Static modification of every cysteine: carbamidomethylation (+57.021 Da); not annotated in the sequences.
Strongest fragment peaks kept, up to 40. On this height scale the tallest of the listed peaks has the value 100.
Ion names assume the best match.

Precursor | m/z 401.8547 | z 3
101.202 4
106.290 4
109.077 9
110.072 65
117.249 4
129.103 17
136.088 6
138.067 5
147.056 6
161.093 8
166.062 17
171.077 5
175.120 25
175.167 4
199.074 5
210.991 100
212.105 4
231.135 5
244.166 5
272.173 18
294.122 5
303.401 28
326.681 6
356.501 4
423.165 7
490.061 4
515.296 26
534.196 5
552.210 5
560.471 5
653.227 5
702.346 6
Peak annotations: immonium H at 110.072, a_1 at 138.067, b_1 at 166.062, y_1 at 175.120, y_2 at 272.173, b_2 at 294.122, y_5(2+) at 326.681, b_3 at 423.165, y_4 at 515.296, b_4-18 at 534.196, b_4 at 552.210
What it could be:
  (+27.99)-HQEEHDKPR (probable, 90%)
Calculated mass: 1202.5428 Da | Error: -0.5 ppm | Bonds covered: 7 of 8 | Order not fixed by the main ion series: D6-K7

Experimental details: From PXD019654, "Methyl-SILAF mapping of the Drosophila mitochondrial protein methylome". Sampled organism(s): Drosophila melanogaster. Enzyme used for proteolysis: trypsin. Spectra were acquired by HCD fragmentation.